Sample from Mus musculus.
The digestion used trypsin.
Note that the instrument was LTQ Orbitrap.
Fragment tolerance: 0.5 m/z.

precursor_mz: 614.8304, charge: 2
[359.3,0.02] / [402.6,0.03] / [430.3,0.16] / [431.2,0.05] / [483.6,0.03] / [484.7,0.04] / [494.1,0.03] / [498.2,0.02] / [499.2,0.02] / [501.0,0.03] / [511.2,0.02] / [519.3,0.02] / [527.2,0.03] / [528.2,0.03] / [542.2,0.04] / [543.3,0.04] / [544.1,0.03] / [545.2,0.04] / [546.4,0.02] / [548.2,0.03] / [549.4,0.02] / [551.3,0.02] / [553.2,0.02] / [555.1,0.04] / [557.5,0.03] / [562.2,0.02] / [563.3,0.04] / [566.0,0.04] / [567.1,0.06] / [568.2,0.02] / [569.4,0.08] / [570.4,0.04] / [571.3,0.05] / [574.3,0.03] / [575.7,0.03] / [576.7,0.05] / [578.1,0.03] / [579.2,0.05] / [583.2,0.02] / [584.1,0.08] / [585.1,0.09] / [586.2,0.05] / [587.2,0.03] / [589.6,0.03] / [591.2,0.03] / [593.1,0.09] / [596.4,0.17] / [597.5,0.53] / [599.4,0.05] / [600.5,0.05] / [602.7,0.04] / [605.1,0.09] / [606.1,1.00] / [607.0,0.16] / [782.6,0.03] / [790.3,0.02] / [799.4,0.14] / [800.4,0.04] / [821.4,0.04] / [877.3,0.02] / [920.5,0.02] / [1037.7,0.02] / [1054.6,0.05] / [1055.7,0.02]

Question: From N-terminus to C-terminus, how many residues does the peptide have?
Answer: Its length is 10 residues.

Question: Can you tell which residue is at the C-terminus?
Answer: Arginine (R)

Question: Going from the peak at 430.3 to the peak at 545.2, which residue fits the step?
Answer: Gap: 114.9 | Match: aspartate (D) | Residue mass: 115.0

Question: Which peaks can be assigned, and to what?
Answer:
430.3,y4
545.2,y5 +D
799.4,b6
1054.6,b9 +LAA
821.4,y7-NH3
920.5,y8-NH3
511.2,b4-NH3
606.1,precursor-H2O²⁺
431.2,y4 M+1
800.4,b6 M+1
1055.7,b9 M+1

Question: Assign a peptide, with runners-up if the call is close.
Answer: {"QYVHRDLAAR": "high, 98%"}

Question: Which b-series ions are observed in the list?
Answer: b6 and b9.

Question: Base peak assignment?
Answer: Ion precursor-H2O²⁺ is the peak at m/z 606.1: the whole peptide after loss of water.

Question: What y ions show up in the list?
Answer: y4 and y5.